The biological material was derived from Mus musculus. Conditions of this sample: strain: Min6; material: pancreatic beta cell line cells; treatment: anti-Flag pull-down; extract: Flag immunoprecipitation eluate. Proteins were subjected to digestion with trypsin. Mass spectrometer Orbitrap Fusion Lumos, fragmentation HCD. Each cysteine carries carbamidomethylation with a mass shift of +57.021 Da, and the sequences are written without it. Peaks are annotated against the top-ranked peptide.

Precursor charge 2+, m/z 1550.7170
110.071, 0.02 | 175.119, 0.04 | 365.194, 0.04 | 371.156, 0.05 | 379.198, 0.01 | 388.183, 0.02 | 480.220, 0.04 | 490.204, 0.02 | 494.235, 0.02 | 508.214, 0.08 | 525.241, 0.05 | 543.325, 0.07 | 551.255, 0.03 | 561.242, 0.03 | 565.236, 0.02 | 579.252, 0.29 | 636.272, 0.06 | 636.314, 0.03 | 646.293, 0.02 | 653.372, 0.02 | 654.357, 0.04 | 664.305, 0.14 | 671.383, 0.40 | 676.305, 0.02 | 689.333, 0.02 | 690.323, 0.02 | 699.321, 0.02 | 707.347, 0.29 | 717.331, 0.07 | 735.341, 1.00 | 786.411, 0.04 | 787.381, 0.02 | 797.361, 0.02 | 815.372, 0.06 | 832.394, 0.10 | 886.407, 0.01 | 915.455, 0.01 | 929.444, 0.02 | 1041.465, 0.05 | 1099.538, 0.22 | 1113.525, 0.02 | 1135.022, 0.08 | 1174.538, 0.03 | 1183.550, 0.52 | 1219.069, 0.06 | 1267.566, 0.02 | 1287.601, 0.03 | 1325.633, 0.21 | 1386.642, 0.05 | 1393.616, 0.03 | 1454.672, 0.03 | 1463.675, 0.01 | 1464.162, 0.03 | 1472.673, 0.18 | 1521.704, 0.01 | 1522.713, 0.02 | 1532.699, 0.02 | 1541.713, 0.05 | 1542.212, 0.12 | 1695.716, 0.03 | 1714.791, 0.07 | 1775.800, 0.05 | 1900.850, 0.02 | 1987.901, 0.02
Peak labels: 175.119 y1, 543.325 y5, 671.383 y6, 786.411 y7, 915.455 y8, 1099.538 y10, 1325.633 y12, 1454.672 y13, 1714.791 y15, 1987.901 y17, 1135.022 y20^2, 1183.550 y21^2, 1219.069 y22^2, 1287.601 y23^2, 1472.673 y27^2, 664.305 b7, 735.341 b8, 832.394 b9, 929.444 b10, 1113.525 b12, 1386.642 b14, 1775.800 b17, 653.372 y6-H2O, 654.357 y6-NH3, 1174.538 y21-H2O^2, 1464.162 y27-NH3^2, 646.293 b7-H2O, 717.331 b8-H2O, 636.314 a7, 707.347 a8, 1541.713 precursor-H2O^2, 1542.212 precursor-NH3^2, 371.156 int(PGSE), 379.198 int(PPPS), 508.214 int(PGSEH), 579.252 int(PGSEHA), 110.071 Imm-H
Best hit: GVPGSEHAPPPSSWYPEPEPSEDQPSALR
Confidence: very strong
PTMs: none | Theoretical neutral mass: 3099.4210 Da | Precursor error: -0.5 ppm | Bonds covered: 16 of 28 | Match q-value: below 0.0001 | Protein: BLOC-1-related complex subunit 6 (Borcs6, Q9D6W8) | Position in protein: 96-124